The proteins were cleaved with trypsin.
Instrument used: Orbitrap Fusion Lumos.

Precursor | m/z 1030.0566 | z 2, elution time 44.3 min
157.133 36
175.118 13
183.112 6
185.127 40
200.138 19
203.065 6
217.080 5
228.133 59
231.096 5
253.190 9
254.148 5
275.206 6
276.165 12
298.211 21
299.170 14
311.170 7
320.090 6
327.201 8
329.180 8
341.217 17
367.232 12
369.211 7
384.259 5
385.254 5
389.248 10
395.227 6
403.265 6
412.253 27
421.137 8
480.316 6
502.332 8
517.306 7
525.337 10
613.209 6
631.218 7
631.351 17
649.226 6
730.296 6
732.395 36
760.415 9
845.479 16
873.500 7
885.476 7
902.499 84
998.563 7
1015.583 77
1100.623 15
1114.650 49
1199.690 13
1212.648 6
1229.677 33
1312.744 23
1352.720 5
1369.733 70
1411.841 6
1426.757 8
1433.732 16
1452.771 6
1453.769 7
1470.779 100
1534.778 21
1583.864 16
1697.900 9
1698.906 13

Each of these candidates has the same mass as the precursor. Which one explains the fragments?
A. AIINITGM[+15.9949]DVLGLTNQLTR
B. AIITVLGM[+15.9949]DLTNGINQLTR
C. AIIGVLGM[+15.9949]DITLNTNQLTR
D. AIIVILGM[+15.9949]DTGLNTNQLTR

AIINITGM[+15.9949]DVLGLTNQLTR, labeled A. Compare the matched b and y ions: 17 for A, 7 for B, 9 for C and 9 for D.

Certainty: near certain
Explained peaks:
- 175.118: y1
- 276.165: y2
- 389.248: y3
- 517.306: y4
- 631.351: y5
- 732.395: y6
- 845.479: y7
- 902.499: y8
- 1015.583: y9
- 1114.650: y10
- 1229.677: y11
- 1433.732: y13
- 1534.778: y14
- 185.127: b2
- 298.211: b3
- 412.253: b4
- 525.337: b5
- 885.476: y8-NH3
- 998.563: y9-NH3
- 1212.648: y11-NH3
- 1369.733: y13-CH4SO
- 1470.779: y14-CH4SO
- 1583.864: y15-CH4SO
- 1697.900: y16-CH4SO
- 395.227: b4-NH3
- 157.133: a2
- 384.259: a4
- 200.138: internal IN-CO
- 228.133: internal IN
- 311.170: internal NIT-H2O
- 320.090: internal GM[+15.9949]D
- 329.180: internal NIT
- 341.217: internal IIN
- 421.137: internal TGM[+15.9949]D
- 1698.906: y16-CH4SO iso1
Probable second peptide in the scan: SDTDTEVLVNLIEEVQKK/2 at m/z 1030.53, with b2 203.065, y2 275.206, y3 403.265, y4 502.332, b6 649.226, y6 760.415, y7 873.500, y9 1100.623, y10 1199.690, y12 1411.841